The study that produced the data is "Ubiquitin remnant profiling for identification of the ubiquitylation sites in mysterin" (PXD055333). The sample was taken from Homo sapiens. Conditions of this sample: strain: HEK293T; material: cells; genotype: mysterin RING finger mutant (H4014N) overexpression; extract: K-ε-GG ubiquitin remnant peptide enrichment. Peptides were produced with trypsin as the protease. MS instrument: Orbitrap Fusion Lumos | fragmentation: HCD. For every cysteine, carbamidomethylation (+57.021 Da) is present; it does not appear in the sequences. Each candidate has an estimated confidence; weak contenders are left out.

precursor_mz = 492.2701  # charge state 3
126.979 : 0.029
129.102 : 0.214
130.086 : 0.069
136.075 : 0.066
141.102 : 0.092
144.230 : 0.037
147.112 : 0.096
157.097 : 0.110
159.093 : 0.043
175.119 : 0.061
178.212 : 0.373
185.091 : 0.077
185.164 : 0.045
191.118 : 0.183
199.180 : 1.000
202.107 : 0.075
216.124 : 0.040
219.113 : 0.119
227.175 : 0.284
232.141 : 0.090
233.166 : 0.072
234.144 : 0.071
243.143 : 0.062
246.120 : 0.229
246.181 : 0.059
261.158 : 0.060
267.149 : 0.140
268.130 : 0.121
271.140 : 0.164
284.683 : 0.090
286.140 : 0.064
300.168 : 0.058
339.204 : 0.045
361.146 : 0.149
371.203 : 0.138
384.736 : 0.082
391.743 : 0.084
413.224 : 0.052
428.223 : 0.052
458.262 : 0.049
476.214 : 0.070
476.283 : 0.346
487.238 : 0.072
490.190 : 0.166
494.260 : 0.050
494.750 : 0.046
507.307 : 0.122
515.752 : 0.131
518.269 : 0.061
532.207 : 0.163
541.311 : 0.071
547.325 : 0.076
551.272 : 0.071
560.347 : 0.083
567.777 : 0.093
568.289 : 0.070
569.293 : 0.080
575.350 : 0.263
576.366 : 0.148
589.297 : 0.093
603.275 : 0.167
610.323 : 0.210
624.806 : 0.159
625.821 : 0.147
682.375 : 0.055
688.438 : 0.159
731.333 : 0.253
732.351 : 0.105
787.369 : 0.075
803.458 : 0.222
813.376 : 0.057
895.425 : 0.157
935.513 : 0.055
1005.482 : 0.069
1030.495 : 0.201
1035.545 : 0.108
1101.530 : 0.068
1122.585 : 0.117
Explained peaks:
147.112 y1
234.144 y2
476.283 y3
575.350 y4
688.438 y5
803.458 y6
1035.545 y8
518.269 y8^2+
1122.585 y9
610.323 y10^2+
157.097 b2
787.369 b8
130.086 y1-17
129.102 a2
268.130 int. PST-18
286.140 int. PST
532.207 int. PSTMD
Candidates:
#1 VGVPSTMDLVK[GG]SK (99%)
Mods: a diglycine remnant of ubiquitin on K11
Elemental formula: C63H111N17O21S
Calculated mass: 1473.7861 Da
Precursor error: +1.6 ppm
Source protein: ATP-dependent RNA helicase DDX50 (DDX50, Q9BQ39)
Neutral mass: 1473.788 Da